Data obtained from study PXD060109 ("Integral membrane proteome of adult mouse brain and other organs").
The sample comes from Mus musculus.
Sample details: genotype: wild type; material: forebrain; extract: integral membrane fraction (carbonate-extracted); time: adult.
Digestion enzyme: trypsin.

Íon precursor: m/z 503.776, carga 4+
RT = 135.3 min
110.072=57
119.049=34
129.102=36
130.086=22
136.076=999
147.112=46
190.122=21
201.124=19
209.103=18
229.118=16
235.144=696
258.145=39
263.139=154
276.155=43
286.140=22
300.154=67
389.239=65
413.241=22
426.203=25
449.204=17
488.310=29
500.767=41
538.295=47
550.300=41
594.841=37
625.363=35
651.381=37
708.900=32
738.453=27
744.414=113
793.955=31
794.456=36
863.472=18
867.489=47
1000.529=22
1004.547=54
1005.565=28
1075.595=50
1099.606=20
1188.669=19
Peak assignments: 147.112 y1 +K, 276.155 y2 +E, 389.239 y3 +L, 488.310 y4 +V, 625.363 y5 +H, 738.453 y6 +I, 867.489 y7 +E, 1004.547 y8 +H, 1075.595 y9 +A, 538.295 y9²⁺, 1188.669 y10 +L, 594.841 y10²⁺, 651.381 y11²⁺ +I, 708.900 y12²⁺ +D, 744.414 y13²⁺ +A, 793.955 y14²⁺ +V, 263.139 b2 +YV, 426.203 b3 +Y, 129.102 y1-H2O, 130.086 y1-NH3, 258.145 y2-H2O, 235.144 a2, 201.124 internal DI-CO, 209.103 internal AH, 229.118 internal DI, 286.140 internal VAD, 300.154 internal ADI, 413.241 internal ADIL, 449.204 internal YVAD, 110.072 immonium H, 136.076 immonium Y, 794.456 y14²⁺ 13C
Candidates:
* YVYVADILAHEIHVLEK, high
Mods: none | Chemical formula: C95H146N22O26 | Calculated monoisotopic mass: 2011.0779 Da | Bonds covered: 15 of 16 | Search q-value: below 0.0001 | Protein: Serum paraoxonase/arylesterase 2 (Pon2, Q62086) | Order not shown by the fragments: Y1-V2